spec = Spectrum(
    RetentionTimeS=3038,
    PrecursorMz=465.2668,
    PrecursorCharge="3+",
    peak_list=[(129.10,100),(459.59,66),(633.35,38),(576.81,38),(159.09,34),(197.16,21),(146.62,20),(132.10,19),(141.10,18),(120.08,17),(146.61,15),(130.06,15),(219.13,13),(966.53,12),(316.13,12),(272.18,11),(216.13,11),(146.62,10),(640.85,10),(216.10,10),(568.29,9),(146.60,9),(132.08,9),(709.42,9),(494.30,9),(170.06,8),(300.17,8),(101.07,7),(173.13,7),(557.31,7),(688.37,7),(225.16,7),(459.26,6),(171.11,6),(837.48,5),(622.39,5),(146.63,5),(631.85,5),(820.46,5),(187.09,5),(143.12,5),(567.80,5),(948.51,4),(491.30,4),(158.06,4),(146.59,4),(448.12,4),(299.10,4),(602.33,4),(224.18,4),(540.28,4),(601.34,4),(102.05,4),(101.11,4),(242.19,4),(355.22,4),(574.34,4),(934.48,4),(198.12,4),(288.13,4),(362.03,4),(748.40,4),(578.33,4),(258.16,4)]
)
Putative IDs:
  KIWEQSKKFSL (secure, 99%)
Calculated mass: 1392.7765 Da; Error: +1.5 ppm; Matched intensity: 55%; Backbone bonds with an ion: 9 of 10; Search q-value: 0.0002; Protein match: Sterile alpha motif domain-containing protein 9 (SAMD9, Q5K651); Taxon: Homo sapiens; Precursor neutral mass: 1392.779 Da; Residues the ladder does not order: K8-F9
Ions assigned: {"y1 +L": 132.10, "y2 +S": 219.13, "y4 +KF": 494.30, "y5 +K": 622.39, "y6 +S": 709.42, "y6++": 355.22, "y7 +Q": 837.48, "y8 +E": 966.53, "y9++ +W": 576.81, "y10++ +I": 633.35, "b2 +KI": 242.19, "b4 +WE": 557.31, "b10++": 631.85, "y7-NH3": 820.46, "y8-H2O": 948.51, "y9-H2O++": 567.80, "y9-NH3++": 568.29, "b2-H2O": 224.18, "b2-NH3": 225.16, "b4-NH3": 540.28, "a1": 101.11, "p-H2O+++": 459.26, "p-NH3+++": 459.59, "internal SK-H2O": 198.12, "internal SK": 216.13, "internal IW-CO": 272.18, "internal WE-CO": 288.13, "internal IW": 300.17, "internal WE": 316.13, "internal SKKF": 491.30, "Imm-Q": 101.07, "Imm-E": 102.05, "Imm-F": 120.08, "Imm-W": 159.09}

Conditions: Species sampled: Homo sapiens. Conditions of this sample: run type: fraction series; strain: SK-N-MC expressing HLA-A*02:01; material: cells; health: Ewing sarcoma; treatment: interferon gamma; dose: 100 IU/mL; time: 24 h; extract: HLA class I peptides (bb7.2 immunoprecipitation); fraction: 1. No protease digestion was performed before the peptides were measured. Spectra were recorded on Orbitrap Fusion using HCD fragmentation.